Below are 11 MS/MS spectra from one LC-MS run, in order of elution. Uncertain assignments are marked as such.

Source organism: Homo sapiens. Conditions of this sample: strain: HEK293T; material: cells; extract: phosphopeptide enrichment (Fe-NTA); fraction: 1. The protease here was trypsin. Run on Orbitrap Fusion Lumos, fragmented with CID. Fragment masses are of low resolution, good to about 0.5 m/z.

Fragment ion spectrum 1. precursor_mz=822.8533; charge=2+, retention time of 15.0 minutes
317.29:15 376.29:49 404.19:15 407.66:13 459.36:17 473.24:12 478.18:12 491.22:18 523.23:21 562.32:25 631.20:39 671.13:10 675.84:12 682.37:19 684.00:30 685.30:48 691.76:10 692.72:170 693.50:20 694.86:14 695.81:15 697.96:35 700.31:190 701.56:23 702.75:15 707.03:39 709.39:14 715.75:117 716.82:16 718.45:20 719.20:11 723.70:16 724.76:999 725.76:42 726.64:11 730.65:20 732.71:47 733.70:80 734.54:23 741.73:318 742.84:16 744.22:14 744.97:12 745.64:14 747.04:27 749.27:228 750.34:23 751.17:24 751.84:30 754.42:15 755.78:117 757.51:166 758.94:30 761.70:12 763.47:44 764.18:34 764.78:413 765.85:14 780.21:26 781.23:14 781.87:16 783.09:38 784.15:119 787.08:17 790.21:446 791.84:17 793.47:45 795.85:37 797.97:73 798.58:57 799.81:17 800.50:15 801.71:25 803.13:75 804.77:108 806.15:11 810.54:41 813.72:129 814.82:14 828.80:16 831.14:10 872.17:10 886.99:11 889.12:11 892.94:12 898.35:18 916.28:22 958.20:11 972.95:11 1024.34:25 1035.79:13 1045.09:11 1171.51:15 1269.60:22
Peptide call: (+229.16)-SSSAS(+79.97)S(+79.97)PEM(+15.99)K(+229.16)
Estimated confidence: 90%
Annotated peaks: y_2 523.23; y_4 749.27; y_5 916.28; b_4 562.32; b_9 1269.60; b_5-H3PO4 631.20; b_8-H3PO4 1024.34; precursor-H2O²⁺ 813.72; y_4 isotope 750.34

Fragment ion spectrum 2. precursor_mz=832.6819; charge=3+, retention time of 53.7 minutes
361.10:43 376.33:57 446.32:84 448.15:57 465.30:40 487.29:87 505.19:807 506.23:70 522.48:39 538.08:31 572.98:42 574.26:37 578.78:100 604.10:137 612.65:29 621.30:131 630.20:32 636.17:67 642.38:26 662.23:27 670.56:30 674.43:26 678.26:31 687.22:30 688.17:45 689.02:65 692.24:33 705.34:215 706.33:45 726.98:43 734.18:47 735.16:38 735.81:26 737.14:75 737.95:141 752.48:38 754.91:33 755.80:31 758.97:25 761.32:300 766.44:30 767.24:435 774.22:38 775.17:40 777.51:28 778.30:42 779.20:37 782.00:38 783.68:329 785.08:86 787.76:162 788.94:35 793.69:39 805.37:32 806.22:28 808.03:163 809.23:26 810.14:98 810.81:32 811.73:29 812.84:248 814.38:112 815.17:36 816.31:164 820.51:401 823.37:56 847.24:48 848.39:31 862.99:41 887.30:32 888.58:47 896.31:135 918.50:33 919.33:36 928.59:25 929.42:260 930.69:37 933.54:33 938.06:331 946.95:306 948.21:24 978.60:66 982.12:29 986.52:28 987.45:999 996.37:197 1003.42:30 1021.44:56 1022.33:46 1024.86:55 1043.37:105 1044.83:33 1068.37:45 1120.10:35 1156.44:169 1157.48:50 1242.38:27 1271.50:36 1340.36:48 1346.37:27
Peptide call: (+229.16)-SEPSGEINIDS(+79.97)S(+79.97)GETVGSGER
Estimated confidence: 99%
Annotated peaks: y_3 361.10; y_4 448.15; y_5 505.19; y_6 604.10; y_7 705.34; y_12 1340.36; b_4 630.20; b_6 816.31; b_7 929.42; b_8 1043.37; b_9 1156.44; b_9²⁺ 578.78; b_10 1271.50; b_15²⁺ 946.95; b_16²⁺ 996.37; y_5-H2O 487.29; y_12-H3PO4 1242.38; b_15-H2O²⁺ 938.06; b_16-H2O²⁺ 987.45; y_9²⁺ or b_2 446.32; b_14²⁺ or y_16-H2O²⁺ 896.31; y_5 isotope 506.23; y_7 isotope 706.33; b_9 isotope 1157.48

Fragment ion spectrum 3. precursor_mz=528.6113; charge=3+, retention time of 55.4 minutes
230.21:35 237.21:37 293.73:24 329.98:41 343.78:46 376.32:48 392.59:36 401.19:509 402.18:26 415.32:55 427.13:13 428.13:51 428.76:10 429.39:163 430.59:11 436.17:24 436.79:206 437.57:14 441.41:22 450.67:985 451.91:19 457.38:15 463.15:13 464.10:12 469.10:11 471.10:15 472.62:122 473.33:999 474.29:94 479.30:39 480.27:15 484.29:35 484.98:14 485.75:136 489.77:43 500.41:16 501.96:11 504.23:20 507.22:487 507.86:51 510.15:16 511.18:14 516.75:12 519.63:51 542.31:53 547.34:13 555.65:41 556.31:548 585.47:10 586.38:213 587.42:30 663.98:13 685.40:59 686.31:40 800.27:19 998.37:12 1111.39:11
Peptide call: (+229.16)-SYS(+79.97)HDVLPK(+229.16)
Estimated confidence: 95%
Annotated peaks: y_1 376.32; y_2 473.33; y_2²⁺ 237.21; y_3 586.38; y_3²⁺ 293.73; y_4 685.40; b_7²⁺ 556.31; b_7-H3PO4²⁺ 507.22; b_8-H3PO4²⁺ 555.65; y_5²⁺ or b_5-H3PO4²⁺ 401.19; b_6-H3PO4²⁺ or b_5²⁺ 450.67; y_2 isotope 474.29; y_3 isotope 587.42

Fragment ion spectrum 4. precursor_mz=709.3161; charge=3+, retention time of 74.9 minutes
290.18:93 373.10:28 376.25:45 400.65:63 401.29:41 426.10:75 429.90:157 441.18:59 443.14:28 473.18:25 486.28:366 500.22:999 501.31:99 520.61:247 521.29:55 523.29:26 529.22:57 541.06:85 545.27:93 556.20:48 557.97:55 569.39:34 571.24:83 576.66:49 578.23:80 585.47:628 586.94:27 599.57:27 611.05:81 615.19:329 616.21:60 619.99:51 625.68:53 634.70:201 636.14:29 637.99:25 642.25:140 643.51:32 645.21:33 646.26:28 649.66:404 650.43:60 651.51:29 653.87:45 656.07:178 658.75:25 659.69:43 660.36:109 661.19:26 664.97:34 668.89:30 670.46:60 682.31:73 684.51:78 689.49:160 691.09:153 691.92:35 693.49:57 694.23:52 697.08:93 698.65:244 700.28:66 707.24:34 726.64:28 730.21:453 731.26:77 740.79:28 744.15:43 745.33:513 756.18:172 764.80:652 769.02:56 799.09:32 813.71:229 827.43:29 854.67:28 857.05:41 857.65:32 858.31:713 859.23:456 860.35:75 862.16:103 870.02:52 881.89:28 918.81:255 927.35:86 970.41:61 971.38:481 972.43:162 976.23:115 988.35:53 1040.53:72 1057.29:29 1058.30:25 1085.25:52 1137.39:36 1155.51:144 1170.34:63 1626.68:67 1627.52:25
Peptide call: (+229.16)-AEDEALLS(+79.97)EEDDPIDR
Estimated confidence: 99%
Annotated peaks: y_2 290.18; y_4 500.22; y_5 615.19; y_6 730.21; y_7 859.23; y_8 988.35; y_9²⁺ 578.23; y_11²⁺ 691.09; y_12²⁺ 726.64; b_3 545.27; b_5 745.33; b_6 858.31; b_7 971.38; b_10²⁺ 698.65; b_11²⁺ 756.18; b_12 1626.68; b_13²⁺ 862.16; b_14²⁺ 918.81; b_15²⁺ 976.23; y_9-H3PO4 1057.29; y_9-H3PO4²⁺ 529.22; y_10-H3PO4 1170.34; y_11-H3PO4²⁺ 642.25; b_8-H3PO4 1040.53; b_8-H3PO4²⁺ 520.61; b_9-H3PO4²⁺ 585.47; b_10-H3PO4²⁺ 649.66; b_11-H3PO4²⁺ 707.24; b_12-H3PO4²⁺ 764.80; b_15-H3PO4²⁺ 927.35; b_7²⁺ or y_8-NH3²⁺ 486.28; y_10²⁺ or b_9²⁺ 634.70; b_12²⁺ or b_13-H3PO4²⁺ 813.71; y_4 isotope 501.31; y_5 isotope 616.21; y_6 isotope 731.26; y_7 isotope 860.35; b_7 isotope 972.43; b_12 isotope 1627.52

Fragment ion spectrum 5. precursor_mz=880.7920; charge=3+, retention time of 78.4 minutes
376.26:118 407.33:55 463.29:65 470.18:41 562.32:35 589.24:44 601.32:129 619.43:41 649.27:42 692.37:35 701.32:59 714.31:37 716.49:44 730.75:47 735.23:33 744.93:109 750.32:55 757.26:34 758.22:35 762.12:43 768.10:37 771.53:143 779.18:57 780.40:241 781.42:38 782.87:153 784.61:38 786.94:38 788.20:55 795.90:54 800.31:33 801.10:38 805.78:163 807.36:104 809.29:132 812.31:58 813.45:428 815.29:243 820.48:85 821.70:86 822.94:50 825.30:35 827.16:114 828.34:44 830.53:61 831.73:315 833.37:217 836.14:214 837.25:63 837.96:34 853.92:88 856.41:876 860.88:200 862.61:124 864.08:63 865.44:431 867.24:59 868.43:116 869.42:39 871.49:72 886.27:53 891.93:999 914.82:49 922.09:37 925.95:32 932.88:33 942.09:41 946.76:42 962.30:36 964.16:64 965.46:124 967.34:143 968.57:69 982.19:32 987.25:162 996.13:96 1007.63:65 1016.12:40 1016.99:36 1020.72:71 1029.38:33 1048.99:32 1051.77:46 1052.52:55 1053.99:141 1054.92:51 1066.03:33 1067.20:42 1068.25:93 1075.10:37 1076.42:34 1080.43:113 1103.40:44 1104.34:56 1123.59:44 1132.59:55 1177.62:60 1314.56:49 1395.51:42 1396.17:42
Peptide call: (+229.16)-TEEPAPIPISHSATS(+79.97)PPGSVK(+229.16)
Estimated confidence: 85%
Could also be: (+229.16)-TEEPAPIPISHSAT(+79.97)SPPGSVK(+229.16), probability 5%
The peaks do not settle the modification site.
Annotated peaks for the first candidate: y_1 376.26; y_3 562.32; y_4 619.43; y_5 716.49; y_6 813.45; b_3 589.24; b_5 757.26; b_7 967.34; b_9 1177.62; b_12²⁺ 744.93; y_4-H2O 601.32; b_13-H2O²⁺ 771.53; b_15-H3PO4²⁺ 865.44

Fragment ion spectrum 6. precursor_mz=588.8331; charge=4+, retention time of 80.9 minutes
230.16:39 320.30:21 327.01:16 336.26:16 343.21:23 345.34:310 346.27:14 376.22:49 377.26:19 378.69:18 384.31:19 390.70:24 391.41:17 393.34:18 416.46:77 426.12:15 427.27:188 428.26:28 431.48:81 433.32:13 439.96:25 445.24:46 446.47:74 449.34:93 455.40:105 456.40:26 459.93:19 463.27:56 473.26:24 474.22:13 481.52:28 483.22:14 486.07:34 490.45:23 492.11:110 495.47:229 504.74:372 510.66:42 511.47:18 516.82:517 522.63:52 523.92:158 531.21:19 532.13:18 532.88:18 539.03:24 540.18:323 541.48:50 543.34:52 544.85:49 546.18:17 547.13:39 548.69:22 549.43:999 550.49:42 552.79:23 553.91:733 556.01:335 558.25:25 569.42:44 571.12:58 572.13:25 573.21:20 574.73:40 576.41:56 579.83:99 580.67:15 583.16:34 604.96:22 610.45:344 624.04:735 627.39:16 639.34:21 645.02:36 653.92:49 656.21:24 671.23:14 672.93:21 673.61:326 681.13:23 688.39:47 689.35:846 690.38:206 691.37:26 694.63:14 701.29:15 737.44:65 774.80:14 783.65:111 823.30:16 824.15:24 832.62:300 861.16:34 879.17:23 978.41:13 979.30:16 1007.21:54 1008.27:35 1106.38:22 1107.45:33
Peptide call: (+229.16)-NLGS(+79.97)PTQVISK(+229.16)PESK(+229.16)
Estimated confidence: 98%
Annotated peaks: y_1 376.22; y_2 463.27; y_4 689.35; y_4²⁺ 345.34; y_5²⁺ 523.92; y_7²⁺ 624.04; y_8²⁺ 673.61; y_8³⁺ 449.34; y_9²⁺ 737.44; y_9³⁺ 492.11; b_8²⁺ 553.91; b_9²⁺ 610.45; b_11²⁺ 832.62; b_7-H3PO4²⁺ 455.40; b_7-H2O²⁺ 495.47; b_10-H3PO4²⁺ 604.96; b_11-H3PO4²⁺ 783.65; b_7²⁺ or b_8-H3PO4²⁺ 504.74; y_4 isotope 690.38

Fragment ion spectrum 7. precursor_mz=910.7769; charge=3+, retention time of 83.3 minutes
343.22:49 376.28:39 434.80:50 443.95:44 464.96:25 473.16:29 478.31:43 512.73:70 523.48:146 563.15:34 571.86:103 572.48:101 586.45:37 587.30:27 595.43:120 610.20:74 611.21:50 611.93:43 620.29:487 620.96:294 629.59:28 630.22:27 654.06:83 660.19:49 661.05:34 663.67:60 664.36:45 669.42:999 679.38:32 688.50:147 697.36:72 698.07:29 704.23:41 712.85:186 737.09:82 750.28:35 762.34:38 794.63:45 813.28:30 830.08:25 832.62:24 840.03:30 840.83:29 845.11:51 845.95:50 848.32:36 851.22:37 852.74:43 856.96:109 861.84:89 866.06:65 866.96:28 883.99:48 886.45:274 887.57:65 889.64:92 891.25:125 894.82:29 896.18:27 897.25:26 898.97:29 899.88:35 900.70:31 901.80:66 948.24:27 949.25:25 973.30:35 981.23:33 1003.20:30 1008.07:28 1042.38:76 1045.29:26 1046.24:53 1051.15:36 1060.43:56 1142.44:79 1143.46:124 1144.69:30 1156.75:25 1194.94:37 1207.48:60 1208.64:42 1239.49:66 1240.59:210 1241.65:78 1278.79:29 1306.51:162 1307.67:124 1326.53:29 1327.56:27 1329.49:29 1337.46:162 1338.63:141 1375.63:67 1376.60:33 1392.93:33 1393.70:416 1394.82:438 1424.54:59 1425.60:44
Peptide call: (+229.16)-IPM(+15.99)TPTSSFVSPPPPTAS(+79.97)PHSNR
Estimated confidence: 95%
Annotated peaks: y_5 610.20; y_7 848.32; y_10 1143.46; y_10²⁺ 572.48; y_11 1240.59; y_11²⁺ 620.96; y_12 1337.46; y_12²⁺ 669.42; y_13 1424.54; y_13²⁺ 712.85; y_14²⁺ 762.34; b_1 343.22; b_6 886.45; b_9 1207.48; b_10 1306.51; b_10²⁺ 654.06; b_11 1393.70; b_15²⁺ 891.25; y_6-H3PO4 679.38; y_7-H3PO4 750.28; y_11-H3PO4²⁺ 571.86; b_12-H2O²⁺ 737.09; b_4 or b_11-H2O²⁺ 688.50; b_6 isotope 887.57; b_9 isotope 1208.64; y_11 isotope 1241.65; b_10 isotope 1307.67; y_12 isotope 1338.63; b_11 isotope 1394.82

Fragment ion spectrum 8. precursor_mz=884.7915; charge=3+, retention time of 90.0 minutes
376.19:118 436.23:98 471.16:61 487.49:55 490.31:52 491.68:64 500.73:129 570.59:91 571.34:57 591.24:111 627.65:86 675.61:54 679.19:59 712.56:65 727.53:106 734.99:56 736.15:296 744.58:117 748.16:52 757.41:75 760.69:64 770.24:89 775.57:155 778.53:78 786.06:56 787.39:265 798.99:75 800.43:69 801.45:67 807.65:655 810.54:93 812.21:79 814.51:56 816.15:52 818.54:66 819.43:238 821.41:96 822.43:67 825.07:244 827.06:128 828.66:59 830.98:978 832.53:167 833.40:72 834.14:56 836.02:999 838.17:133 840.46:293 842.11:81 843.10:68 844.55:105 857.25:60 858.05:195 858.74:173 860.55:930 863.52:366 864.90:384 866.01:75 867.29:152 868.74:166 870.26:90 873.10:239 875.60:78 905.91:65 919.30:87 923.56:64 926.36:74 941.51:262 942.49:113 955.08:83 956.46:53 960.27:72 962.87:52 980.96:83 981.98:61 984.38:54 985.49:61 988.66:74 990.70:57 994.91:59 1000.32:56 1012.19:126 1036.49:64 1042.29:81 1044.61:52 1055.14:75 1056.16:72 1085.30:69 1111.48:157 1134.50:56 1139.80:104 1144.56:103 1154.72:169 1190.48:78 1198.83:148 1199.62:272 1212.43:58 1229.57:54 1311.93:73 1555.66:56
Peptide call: (+229.16)-TRPWLQELSM(+15.99)GS(+79.97)PGPVTNK(+229.16)
Estimated confidence: 95%
Annotated peaks: y_1 376.19; y_2 490.31; y_3 591.24; y_5 787.39; y_6 844.55; y_7 941.51; y_13²⁺ 821.41; b_2 487.49; b_8²⁺ 627.65; b_10²⁺ 744.58; y_7-H2O 923.56; b_12-H3PO4²⁺ 807.65; y_7 isotope 942.49

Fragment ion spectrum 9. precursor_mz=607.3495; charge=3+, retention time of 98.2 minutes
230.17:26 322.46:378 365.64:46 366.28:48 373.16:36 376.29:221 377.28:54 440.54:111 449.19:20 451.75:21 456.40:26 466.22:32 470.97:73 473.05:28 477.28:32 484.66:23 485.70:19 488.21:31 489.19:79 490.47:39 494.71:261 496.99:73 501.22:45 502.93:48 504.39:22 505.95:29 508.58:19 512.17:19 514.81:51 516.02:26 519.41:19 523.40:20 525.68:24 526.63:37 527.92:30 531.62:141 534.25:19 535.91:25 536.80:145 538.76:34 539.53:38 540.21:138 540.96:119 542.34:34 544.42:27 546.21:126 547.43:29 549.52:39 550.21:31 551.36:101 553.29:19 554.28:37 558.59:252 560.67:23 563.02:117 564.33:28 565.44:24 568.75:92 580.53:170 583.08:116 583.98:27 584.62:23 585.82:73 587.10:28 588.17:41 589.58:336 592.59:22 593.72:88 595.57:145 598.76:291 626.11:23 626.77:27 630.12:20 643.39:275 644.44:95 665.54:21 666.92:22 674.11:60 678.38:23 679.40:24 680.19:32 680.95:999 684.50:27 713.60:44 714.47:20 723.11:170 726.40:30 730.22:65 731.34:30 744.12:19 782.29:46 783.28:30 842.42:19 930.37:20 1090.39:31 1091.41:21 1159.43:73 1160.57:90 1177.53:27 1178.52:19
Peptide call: (+229.16)-VSSPLS(+79.97)PLSPGIK(+229.16)
Estimated confidence: 90%
Annotated peaks: y_1 376.29; y_3 546.21; y_4 643.39; y_4²⁺ 322.46; y_8²⁺ 554.28; b_9 1177.53; b_9²⁺ 589.58; b_12²⁺ 723.11; b_6-H3PO4 782.29; b_8-H2O²⁺ 536.80; b_9-H3PO4²⁺ 540.21; b_9-H2O²⁺ 580.53; b_6²⁺ or b_7-H3PO4²⁺ 440.54; y_1 isotope 377.28; y_4 isotope 644.44; b_9 isotope 1178.52

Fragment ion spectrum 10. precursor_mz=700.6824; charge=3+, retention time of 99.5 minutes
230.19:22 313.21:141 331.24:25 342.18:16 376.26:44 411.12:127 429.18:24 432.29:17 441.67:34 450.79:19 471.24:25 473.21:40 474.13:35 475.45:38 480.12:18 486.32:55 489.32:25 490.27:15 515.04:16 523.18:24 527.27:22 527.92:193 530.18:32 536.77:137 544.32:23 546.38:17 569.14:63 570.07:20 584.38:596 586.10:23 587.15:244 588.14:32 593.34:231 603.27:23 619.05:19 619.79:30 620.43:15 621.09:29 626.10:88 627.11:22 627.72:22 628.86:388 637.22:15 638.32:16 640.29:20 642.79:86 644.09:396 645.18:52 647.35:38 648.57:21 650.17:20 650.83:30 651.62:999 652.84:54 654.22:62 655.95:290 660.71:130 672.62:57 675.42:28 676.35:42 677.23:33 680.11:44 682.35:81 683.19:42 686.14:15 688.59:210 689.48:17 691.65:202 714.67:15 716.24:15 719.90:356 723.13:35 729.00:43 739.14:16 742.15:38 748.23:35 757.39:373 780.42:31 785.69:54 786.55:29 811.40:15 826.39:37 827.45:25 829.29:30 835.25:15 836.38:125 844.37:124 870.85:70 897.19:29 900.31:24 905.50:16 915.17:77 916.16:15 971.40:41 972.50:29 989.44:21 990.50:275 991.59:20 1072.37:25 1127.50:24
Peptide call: (+229.16)-NMPGLSAATLASLGGTSS(+79.97)R
Estimated confidence: 60%
Could also be: (+229.16)-NMPGLSAATLASLGGTS(+79.97)SR, probability 35%
The peaks do not settle the modification site.
Annotated peaks for the first candidate: y_3 429.18; y_4 530.18; y_5 587.15; y_6 644.09; y_8 844.37; b_6 829.29; b_7 900.31; b_8 971.40; b_9 1072.37; b_9²⁺ 536.77; b_10²⁺ 593.34; b_11²⁺ 628.86; b_16²⁺ 836.38; y_3-H2O 411.12; y_5-H2O 569.14; y_6-H2O 626.10; b_9-H2O²⁺ 527.92; b_10-H2O²⁺ 584.38; b_13-H2O²⁺ 719.90; b_14²⁺ or y_7 757.39; y_5 isotope 588.14; y_6 isotope 645.18; b_8 isotope 972.50

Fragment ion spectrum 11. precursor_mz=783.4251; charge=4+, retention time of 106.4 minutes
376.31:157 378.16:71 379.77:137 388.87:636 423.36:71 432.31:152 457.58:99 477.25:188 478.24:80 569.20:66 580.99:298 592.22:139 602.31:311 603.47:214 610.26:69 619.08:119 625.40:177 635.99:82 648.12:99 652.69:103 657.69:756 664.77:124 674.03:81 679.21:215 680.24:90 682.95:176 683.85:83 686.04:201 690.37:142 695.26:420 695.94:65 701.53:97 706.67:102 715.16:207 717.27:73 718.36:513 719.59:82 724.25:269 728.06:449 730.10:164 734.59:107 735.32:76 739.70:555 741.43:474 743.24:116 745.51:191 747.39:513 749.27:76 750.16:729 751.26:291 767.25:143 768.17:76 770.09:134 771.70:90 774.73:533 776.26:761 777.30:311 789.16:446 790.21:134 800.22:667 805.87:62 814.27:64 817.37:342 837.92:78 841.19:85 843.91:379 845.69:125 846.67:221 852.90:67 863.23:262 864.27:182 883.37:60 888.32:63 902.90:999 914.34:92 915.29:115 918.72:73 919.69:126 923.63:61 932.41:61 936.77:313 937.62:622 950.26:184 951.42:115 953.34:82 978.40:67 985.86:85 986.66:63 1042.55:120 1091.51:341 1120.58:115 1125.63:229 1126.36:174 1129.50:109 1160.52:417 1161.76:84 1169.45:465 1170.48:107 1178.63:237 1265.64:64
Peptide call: (+229.16)-ELLVSQHTVQLVGGLS(+79.97)PLSSPSDTK(+229.16)
Estimated confidence: 95%
Annotated peaks: y_1 376.31; y_2 477.25; y_3 592.22; y_4 679.21; y_5 776.26; y_5²⁺ 388.87; y_9 1160.52; y_9²⁺ 580.99; y_12²⁺ 749.27; b_9²⁺ 619.08; b_10²⁺ 682.95; b_11²⁺ 739.70; b_12²⁺ 789.16; b_13²⁺ 817.37; b_15²⁺ 902.90; b_18²⁺ 1091.51; y_7-H2O 932.41; b_8-NH3 1120.58; b_17-H3PO4²⁺ or b_16²⁺ 985.86; y_2 isotope 478.24; y_4 isotope 680.24; y_5 isotope 777.30